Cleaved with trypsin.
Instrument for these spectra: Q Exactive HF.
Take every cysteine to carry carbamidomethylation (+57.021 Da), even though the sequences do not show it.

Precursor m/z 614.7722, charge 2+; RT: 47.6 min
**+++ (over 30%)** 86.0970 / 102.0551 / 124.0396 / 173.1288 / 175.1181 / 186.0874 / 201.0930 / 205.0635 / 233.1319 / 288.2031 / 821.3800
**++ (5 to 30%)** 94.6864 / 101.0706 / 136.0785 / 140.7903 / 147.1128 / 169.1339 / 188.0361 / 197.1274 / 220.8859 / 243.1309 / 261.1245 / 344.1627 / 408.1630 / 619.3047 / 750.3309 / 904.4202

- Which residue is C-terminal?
  The residue is arginine (R).

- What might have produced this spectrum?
    M[Oxidation]LM[Oxidation]AMSEDIR	0.99

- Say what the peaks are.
  y2: 288.2031
imm L/I: 86.0970
a2: 233.1319
y7: 821.3800
y1: 175.1181
imm E: 102.0551
y8-CH4SO: 904.4202
y5: 619.3047
b3: 408.1630
b2: 261.1245
b2-CH4SO: 197.1274
b3-CH4SO: 344.1627
y6: 750.3309

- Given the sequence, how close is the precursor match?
  That is an error of +0.1 ppm, since the calculated m/z is 614.7722.

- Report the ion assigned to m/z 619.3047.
  m/z 619.3047 = y5; the last 5 residues (SEDIR), charge 1+.